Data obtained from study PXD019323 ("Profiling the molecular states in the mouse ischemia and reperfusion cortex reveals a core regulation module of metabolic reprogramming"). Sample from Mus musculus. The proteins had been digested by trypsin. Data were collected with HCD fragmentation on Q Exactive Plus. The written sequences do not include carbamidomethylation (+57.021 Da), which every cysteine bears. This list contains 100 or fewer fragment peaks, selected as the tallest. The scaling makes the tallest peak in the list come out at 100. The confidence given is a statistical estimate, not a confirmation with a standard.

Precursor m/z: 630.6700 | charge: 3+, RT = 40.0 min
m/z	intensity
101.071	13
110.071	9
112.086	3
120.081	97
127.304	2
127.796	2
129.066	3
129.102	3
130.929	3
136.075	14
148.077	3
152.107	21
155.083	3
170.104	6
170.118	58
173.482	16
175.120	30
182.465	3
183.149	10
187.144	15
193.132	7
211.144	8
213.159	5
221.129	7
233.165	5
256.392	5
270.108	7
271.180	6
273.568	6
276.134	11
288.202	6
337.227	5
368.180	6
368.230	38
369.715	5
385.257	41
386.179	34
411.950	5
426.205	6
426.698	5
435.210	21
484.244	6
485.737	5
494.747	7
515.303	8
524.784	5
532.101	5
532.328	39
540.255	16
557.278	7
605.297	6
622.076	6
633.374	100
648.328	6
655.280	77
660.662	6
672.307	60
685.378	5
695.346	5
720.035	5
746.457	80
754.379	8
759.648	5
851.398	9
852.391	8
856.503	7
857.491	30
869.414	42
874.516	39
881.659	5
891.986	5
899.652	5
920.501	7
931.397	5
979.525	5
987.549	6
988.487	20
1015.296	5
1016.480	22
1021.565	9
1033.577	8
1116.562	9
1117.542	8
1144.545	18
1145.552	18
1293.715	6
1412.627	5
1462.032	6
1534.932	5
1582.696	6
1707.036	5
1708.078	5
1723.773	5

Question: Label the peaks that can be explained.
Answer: 175.120 = y(1) +R; 288.202 = y(2) +L; 385.257 = y(3) +P; 193.132 = y(3)(2+); 532.328 = y(4) +F; 633.374 = y(5) +T; 746.457 = y(6) +L; 874.516 = y(7) +Q; 386.179 = b(3) +DNR; 540.255 = b(5) +PG; 655.280 = b(6) +D; 869.414 = b(7) +K[hydroxyisobutyryl]; 435.210 = b(7)(2+); 1016.480 = b(8) +F; 1144.545 = b(9) +Q; 271.180 = y(2)-NH3; 368.230 = y(3)-NH3; 515.303 = y(4)-NH3; 856.503 = y(7)-H2O; 857.491 = y(7)-NH3; 851.398 = b(7)-H2O; 852.391 = b(7)-NH3; 426.205 = b(7)-H2O(2+); 426.698 = b(7)-NH3(2+); 988.487 = a(8); 155.083 = int PG; 183.149 = int PL-CO; 211.144 = int PL; 270.108 = int PGD; 276.134 = int FQ; 484.244 = int PGDK[hydroxyisobutyryl]; 605.297 = int DK[hydroxyisobutyryl]FQ; 101.071 = imm. Q; 112.086 = imm. R-NH3; 120.081 = imm. F; 1145.552 = b(9)+i

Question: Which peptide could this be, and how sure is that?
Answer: DNRPGDK[hydroxyisobutyryl]FQLTFPLR (confidence 0.90)